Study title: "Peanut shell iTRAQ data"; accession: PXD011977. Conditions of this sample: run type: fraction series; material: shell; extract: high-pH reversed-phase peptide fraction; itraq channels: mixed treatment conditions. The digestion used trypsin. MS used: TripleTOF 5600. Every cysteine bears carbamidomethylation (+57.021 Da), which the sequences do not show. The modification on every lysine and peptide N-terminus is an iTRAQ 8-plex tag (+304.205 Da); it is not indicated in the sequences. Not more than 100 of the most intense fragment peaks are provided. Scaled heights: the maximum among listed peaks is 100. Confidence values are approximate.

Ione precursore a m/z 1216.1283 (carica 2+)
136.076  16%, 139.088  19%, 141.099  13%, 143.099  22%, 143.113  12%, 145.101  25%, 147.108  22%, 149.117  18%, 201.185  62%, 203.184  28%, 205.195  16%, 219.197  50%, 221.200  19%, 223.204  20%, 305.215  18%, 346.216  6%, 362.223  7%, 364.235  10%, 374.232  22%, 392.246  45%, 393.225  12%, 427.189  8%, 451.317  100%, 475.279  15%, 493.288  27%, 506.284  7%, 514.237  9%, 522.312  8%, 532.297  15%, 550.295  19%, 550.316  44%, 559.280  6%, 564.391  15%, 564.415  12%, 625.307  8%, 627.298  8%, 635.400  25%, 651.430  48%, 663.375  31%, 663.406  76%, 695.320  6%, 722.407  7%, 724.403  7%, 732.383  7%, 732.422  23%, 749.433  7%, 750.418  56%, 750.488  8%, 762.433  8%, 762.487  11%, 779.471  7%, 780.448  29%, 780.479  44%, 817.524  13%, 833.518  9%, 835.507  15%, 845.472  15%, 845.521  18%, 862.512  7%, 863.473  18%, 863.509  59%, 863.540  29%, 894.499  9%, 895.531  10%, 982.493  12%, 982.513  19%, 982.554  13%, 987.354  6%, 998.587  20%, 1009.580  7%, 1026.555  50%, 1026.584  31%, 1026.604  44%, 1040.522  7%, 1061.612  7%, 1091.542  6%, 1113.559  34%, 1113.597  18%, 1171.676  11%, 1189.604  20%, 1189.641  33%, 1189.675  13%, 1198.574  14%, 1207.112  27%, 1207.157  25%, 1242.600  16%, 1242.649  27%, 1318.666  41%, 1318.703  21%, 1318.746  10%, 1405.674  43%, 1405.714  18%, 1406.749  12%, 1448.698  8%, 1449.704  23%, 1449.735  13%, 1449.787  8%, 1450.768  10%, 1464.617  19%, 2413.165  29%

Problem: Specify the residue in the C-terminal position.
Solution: That is lysine (K).

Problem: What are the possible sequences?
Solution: STGISLYYEMSDESLK (firm)

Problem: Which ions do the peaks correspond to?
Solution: immonium Y at 136.076; cleaved tag at 305.215; a1 at 364.235; b1 at 392.246; y1 at 451.317; b2-H2O at 475.279; b2 at 493.288; a3 at 522.312; b3-H2O at 532.297; b3 at 550.316; y2 at 564.391; a4 at 635.400; y3 at 651.430; b4 at 663.406; b5-H2O at 732.422; b5 at 750.418; y4-H2O at 762.487; y4 at 780.479; a6 at 835.507; b6-H2O at 845.521; b6 at 863.509; y5 at 895.531; y6 at 982.554; a7 at 998.587; b7 at 1026.584; y7 at 1113.559; b8-H2O at 1171.676; b8 at 1189.641; precursor-H2O++ at 1207.112; y8 at 1242.600; b9 at 1318.666; y9 at 1405.674; b10 at 1449.735

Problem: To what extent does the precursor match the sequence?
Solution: The error is -1.2 ppm, given a calculated m/z of 1216.1298.

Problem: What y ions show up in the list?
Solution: y1, y2, y3, y4, y5, y6, y7, y8 and y9.

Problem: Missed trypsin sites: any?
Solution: It has none.

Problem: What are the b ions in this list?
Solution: b1, b2, b3, b4, b5, b6, b7, b8, b9 and b10.